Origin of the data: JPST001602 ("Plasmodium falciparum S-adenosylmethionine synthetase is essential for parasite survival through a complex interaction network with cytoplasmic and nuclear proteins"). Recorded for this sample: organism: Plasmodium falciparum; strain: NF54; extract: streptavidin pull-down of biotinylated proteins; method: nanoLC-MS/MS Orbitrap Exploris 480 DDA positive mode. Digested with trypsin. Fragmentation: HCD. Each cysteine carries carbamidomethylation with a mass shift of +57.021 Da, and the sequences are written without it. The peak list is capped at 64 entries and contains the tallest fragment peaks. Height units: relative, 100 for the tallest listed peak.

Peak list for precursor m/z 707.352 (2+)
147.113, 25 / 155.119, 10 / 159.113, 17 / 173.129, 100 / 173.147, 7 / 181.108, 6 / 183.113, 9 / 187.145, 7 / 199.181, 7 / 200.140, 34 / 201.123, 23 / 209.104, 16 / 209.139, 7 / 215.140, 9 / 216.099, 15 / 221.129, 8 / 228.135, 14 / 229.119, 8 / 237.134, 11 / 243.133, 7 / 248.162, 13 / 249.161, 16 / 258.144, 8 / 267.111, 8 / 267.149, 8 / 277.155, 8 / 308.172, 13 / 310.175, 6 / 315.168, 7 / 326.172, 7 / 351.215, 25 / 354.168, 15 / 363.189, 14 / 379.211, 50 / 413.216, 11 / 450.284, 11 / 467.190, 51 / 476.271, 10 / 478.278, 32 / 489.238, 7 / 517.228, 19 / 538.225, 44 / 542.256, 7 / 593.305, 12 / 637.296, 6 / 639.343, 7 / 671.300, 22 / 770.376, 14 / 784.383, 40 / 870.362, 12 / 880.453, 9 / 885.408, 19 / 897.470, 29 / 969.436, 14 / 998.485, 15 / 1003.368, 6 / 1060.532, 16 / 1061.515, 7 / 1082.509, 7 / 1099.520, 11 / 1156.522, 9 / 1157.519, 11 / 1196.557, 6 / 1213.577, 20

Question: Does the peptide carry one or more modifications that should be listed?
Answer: Yes. The peptide carries the following: cyclisation to pyroglutamate on the N-terminus.

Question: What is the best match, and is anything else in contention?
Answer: [Gln->pyro-Glu]-QEIYLLEEHEK, probability 99%

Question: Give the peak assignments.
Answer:
* 147.113 = y1
* 258.144 = y2-H2O
* 326.172 = a3
* 354.168 = b3
* 413.216 = y3
* 489.238 = a4
* 517.228 = b4
* 542.256 = y4
* 671.300 = y5
* 784.383 = y6
* 880.453 = y7-NH3
* 897.470 = y7
* 1060.532 = y8

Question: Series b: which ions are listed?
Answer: b3 and b4.

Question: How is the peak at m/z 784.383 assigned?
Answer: The signal at m/z 784.383 is annotated y6: the last 6 residues (LEEHEK), charge 1+.

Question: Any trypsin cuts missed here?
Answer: No missed sites.

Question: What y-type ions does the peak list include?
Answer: y1, y3, y4, y5, y6, y7 and y8.